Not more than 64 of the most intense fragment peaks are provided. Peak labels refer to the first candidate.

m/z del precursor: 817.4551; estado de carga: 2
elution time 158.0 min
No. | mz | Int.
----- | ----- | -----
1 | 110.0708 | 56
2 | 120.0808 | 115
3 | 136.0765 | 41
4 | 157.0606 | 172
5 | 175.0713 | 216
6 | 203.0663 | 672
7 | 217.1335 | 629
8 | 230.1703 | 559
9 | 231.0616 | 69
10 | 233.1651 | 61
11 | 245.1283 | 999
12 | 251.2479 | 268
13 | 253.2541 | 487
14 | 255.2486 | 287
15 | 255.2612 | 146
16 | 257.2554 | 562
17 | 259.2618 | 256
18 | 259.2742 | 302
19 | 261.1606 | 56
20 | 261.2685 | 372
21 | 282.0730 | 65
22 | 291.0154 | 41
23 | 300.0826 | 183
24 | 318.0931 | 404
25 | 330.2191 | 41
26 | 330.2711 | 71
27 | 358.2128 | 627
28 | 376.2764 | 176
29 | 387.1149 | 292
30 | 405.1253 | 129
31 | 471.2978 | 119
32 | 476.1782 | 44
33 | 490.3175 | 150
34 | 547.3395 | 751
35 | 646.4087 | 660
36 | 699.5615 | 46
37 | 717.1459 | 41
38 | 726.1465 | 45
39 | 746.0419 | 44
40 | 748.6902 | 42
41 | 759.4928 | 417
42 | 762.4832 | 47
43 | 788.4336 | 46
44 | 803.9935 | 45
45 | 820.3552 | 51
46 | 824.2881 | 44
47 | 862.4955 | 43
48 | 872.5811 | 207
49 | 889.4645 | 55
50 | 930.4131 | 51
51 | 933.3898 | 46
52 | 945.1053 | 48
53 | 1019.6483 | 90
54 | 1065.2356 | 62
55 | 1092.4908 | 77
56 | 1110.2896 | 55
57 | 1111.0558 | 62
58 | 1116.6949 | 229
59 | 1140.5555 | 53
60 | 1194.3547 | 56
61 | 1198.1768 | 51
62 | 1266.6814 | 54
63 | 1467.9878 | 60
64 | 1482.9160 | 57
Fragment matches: 376.2764 is y1 | 490.3175 is y2 | 547.3395 is y3 | 646.4087 is y4 | 759.4928 is y5 | 872.5811 is y6 | 1019.6483 is y7 | 1116.6949 is y8 | 203.0663 is b2 | 318.0931 is b3 | 405.1253 is b4 | 300.0826 is b3-H2O | 387.1149 is b4-H2O | 175.0713 is a2 | 358.2128 is int. IPF | 471.2978 is int. IPFL | 120.0808 is immonium F | 230.1703 is tag ion
Interpretation: SDDSIPFLLVGNK[TMT6plex] [0.99]
Formula: C71[13C]4H121N16[15N]O23
Calculated monoisotopic mass: 1632.8926 Da
Bonds covered: 11 of 12
Source protein: small monomeric GTPase (MGAL_10B004323, A0A8B6BL53)
Position in protein: 134-146
Stretches of unproven order: S1-D2

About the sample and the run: Organism(s): Mytilus galloprovincialis. The sample: run type: fraction series; material: hemocytes; tmt mix: 5 control and 5 Vibrio splendidus infected pools; fraction: high pH fraction 5. The peptides come from proteins digested with trypsin. Acquisition instrument: LTQ Orbitrap Elite.